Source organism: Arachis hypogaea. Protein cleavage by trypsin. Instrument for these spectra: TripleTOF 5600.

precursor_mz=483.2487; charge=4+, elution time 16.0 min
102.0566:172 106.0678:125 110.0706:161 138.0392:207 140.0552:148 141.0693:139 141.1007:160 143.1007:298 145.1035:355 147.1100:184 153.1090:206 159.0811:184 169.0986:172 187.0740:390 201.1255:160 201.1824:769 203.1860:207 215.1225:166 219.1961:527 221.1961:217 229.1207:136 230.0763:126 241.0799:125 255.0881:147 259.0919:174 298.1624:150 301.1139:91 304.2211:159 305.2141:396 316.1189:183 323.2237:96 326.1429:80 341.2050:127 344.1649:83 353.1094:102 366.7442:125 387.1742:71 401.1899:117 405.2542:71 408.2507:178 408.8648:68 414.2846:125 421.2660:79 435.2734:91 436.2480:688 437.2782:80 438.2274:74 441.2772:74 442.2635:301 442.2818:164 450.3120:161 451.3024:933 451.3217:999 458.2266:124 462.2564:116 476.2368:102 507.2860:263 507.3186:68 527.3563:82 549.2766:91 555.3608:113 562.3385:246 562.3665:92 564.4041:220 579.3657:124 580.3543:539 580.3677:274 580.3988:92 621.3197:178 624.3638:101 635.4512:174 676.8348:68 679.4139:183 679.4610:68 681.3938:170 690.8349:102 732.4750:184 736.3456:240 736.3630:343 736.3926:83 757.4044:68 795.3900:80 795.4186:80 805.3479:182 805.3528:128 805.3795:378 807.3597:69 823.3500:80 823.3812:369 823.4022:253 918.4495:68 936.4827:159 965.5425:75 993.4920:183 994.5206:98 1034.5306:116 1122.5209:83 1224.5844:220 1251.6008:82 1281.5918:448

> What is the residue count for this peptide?
Number of residues: 12.

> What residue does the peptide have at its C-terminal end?
Lysine, symbol K.

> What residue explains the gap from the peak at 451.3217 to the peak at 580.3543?
Spacing 129.0326 -> glutamate (E), residue mass 129.0426.

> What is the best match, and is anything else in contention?
[iTRAQ8plex]-MANDSIGEEVEK[iTRAQ8plex] [99%]

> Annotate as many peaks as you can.
451.3217 y1 +K[iTRAQ8plex]
580.3543 y2 +E
679.4139 y3 +V
994.5206 y6 +GEE
436.2480 b1 +[iTRAQ8plex]-M
507.2860 b2 +A
621.3197 b3 +N
736.3630 b4 +D
823.4022 b5 +S
936.4827 b6 +I
993.4920 b7 +G
1122.5209 b8 +E
1251.6008 b9 +E
562.3385 y2-H2O
805.3795 b5-H2O
918.4495 b6-H2O
408.2507 a1
795.3900 a5
301.1139 AND internal

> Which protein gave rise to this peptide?
Phosphoglycerate kinase (Ahy_B08g090732, A0A444Y0J8), residues 94 to 105 (not unique: other genes encoding it, 1).

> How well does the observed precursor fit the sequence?
Expected m/z 483.2566; deviation -16.4 ppm.

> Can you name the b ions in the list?
b1, b2, b3, b4, b5, b6, b7, b8 and b9.

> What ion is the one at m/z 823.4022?
At m/z 823.4022 the ion is b5, which denotes the first 5 residues (MANDS), charge 1+.